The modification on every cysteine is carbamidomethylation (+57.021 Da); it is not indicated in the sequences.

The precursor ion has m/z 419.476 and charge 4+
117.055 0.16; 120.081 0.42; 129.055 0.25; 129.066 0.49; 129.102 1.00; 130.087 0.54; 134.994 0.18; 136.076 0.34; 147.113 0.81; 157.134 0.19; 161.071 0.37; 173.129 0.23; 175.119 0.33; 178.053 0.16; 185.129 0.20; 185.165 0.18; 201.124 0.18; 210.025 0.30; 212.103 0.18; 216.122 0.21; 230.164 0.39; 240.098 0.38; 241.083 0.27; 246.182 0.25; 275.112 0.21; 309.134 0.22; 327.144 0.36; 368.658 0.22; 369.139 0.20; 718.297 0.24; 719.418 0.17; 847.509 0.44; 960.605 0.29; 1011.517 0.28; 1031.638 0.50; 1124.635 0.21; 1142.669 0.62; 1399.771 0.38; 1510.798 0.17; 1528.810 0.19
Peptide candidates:
  EQEEQALKRPAFTK | 0.90
Chemical formula: C73H119N21O24 | Share of listed intensity explained: 52% | Backbone bonds with an ion: 5 of 13 | Protein: Eukaryotic translation initiation factor 3 subunit J (HCR1, Q05775) | Location: 119-132 | Taxon: Saccharomyces cerevisiae | Order not shown by the fragments: E1-Q5, R9-T13
Ions assigned: 147.113 is y(1), 719.418 is y(6), 847.509 is y(7), 960.605 is y(8), 1031.638 is y(9), 129.102 is y(1)-18, 130.087 is y(1)-17, 1142.669 is y(10)-17, 1399.771 is y(12)-18, 1528.810 is y(13)-17, 240.098 is b(2)-18, 241.083 is b(2)-17, 369.139 is b(3)-18, 157.134 is int. AL-28, 185.129 is int. AL, 120.081 is imm(F)

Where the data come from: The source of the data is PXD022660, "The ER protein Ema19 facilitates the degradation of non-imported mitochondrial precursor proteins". The study covers Chlamydomonas reinhardtii and Saccharomyces cerevisiae. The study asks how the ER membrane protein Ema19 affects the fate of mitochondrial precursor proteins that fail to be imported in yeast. Recorded for this sample: material: cell lysate; medium: full medium with 2% glucose; extract: GFP-Trap co-immunoprecipitation, on-bead tryptic digest. Proteolysis: trypsin. Data acquired on Q Exactive HF. Charge deconvolution was applied to those fragments whose charge was readable.